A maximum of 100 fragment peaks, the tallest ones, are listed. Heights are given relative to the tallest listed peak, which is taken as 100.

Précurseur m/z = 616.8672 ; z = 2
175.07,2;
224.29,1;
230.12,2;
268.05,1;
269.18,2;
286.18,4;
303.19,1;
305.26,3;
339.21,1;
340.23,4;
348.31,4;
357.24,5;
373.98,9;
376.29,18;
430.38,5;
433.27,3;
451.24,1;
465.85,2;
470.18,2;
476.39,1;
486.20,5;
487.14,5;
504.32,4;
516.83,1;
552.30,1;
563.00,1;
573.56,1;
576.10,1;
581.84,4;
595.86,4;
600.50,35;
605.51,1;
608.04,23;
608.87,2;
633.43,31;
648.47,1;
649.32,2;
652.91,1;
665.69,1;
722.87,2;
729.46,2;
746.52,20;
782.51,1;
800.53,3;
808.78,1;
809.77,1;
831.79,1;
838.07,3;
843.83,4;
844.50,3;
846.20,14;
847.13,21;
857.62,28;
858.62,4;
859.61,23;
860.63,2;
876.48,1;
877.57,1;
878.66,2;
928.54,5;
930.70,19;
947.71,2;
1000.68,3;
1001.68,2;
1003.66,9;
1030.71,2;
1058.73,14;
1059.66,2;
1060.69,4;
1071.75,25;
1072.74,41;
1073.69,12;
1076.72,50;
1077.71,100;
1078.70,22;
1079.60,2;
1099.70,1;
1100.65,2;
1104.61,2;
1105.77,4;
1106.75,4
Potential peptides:
1. [+304.2071]-AGAELLAQR | 0.99
PTMs: a TMTpro tag on the N-terminus; Molecular formula: C47[13C]7H94N14[15N]2O16; Calculated monoisotopic mass: 1231.7209 Da; Precursor mass error: -0.9 ppm; Explained intensity: 36%; Bond coverage: 8 of 8; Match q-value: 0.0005; Protein match: DNA replication and repair protein RecF (recF, A0A5P2DMP8); Organism: Streptomyces venezuelae
Fragment annotation: 600.50 y5, 800.53 y7, 857.62 y8, 376.29 b1, 433.27 b2, 504.32 b3, 633.43 b4, 746.52 b5, 859.61 b6, 930.70 b7, 1058.73 b8, 286.18 y2-NH3, 357.24 y3-NH3, 348.31 a1, 608.04 prec-H2O 2+, 858.62 y8 isotope, 860.63 b6 isotope, 1059.66 b8 isotope

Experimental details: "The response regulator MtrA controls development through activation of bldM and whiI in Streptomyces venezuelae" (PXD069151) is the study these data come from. The material is from Streptomyces venezuelae. Sample details: strain: NRRL B-65442; material: mycelium from agar colonies; time: 5 days; mixed channels: wild type and mtrA deletion, each on MYM agar and R2YE agar; genome: NZ_CP018074.1. Enzyme: trypsin. Recorded with CID fragmentation (instrument: Orbitrap Eclipse). Fragments were measured at unit resolution, so match them within 0.5 m/z.